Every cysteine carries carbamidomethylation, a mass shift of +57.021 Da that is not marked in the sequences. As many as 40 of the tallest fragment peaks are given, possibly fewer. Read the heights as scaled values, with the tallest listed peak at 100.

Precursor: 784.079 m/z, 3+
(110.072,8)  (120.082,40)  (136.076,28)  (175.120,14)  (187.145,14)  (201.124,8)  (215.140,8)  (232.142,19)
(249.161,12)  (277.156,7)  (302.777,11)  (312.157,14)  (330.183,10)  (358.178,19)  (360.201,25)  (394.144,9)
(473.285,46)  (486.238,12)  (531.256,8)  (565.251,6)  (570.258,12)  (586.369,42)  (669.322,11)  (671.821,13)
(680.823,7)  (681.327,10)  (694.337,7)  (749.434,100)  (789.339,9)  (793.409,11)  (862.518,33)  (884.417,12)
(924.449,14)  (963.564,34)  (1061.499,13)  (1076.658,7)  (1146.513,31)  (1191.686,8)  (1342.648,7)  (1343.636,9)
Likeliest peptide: GAPPYPDVNTFDITIYLLQGR
Confidence in the match: 0.99
PTMs: none | Formula: C109H164N26O32 | Calculated monoisotopic mass: 2349.2005 Da | Intensity explained: 70% | Backbone bonds with an ion: 11 of 20 | Neutral mass: 2349.215 Da
Assigned peaks:
(110.072,8) [n/a]  (120.082,40) [imm. F]  (136.076,28) [imm. Y]  (175.120,14) [y1]  (187.145,14) [IT-CO internal]  (201.124,8) [n/a]  (215.140,8) [IT internal]  (232.142,19) [y2]
(249.161,12) [IY-CO internal]  (277.156,7) [IY internal]  (302.777,11) [n/a]  (312.157,14) [PDV internal]  (330.183,10) [n/a]  (358.178,19) [PPY internal]  (360.201,25) [y3]  (394.144,9) [n/a]
(473.285,46) [y4]  (486.238,12) [b5]  (531.256,8) [n/a]  (565.251,6) [n/a]  (570.258,12) [PPYPD internal]  (586.369,42) [y5]  (669.322,11) [n/a]  (671.821,13) [n/a]
(680.823,7) [n/a]  (681.327,10) [n/a]  (694.337,7) [n/a]  (749.434,100) [y6]  (789.339,9) [n/a]  (793.409,11) [n/a]  (862.518,33) [y7]  (884.417,12) [n/a]
(924.449,14) [n/a]  (963.564,34) [y8]  (1061.499,13) [n/a]  (1076.658,7) [y9]  (1146.513,31) [n/a]  (1191.686,8) [y10]  (1342.648,7) [n/a]  (1343.636,9) [n/a]

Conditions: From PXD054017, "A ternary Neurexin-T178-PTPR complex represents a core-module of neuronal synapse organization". The study covers Mus musculus and Rattus norvegicus. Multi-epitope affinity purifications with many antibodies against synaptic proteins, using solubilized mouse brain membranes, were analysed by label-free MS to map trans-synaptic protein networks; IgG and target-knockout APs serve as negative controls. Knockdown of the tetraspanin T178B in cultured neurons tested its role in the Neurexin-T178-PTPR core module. Digestion of the proteins employed trypsin. Tandem mass spectra were obtained by HCD.